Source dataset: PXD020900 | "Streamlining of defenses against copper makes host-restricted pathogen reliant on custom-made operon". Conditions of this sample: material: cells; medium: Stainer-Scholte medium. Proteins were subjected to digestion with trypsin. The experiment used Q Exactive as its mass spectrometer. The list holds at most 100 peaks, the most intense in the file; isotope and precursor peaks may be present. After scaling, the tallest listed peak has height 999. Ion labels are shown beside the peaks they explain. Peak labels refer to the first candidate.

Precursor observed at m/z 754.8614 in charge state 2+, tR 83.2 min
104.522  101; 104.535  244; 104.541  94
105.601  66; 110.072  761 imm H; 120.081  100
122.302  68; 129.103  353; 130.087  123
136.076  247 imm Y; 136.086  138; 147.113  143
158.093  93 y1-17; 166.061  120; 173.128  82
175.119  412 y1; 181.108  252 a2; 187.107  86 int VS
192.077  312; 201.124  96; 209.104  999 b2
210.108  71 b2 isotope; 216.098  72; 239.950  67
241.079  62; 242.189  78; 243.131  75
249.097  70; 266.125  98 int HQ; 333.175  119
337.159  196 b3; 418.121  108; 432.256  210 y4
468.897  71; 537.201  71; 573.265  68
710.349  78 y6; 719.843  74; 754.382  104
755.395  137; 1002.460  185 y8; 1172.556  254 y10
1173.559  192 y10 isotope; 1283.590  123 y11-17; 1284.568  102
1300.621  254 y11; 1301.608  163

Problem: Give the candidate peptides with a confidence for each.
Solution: AHQGLYEYDAVSR
Estimated confidence: near certain

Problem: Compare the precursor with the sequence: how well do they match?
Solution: The calculated m/z equals 754.8601; accordingly, the error equals +1.8 ppm.

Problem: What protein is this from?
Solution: ATPase, AAA family (L490_3716, A0ABR4RLR5), residues 79 to 91.

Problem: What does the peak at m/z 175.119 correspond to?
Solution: Ion y1 is the peak at m/z 175.119: the last residue (R), charge 1+.

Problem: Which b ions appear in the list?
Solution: b2 and b3.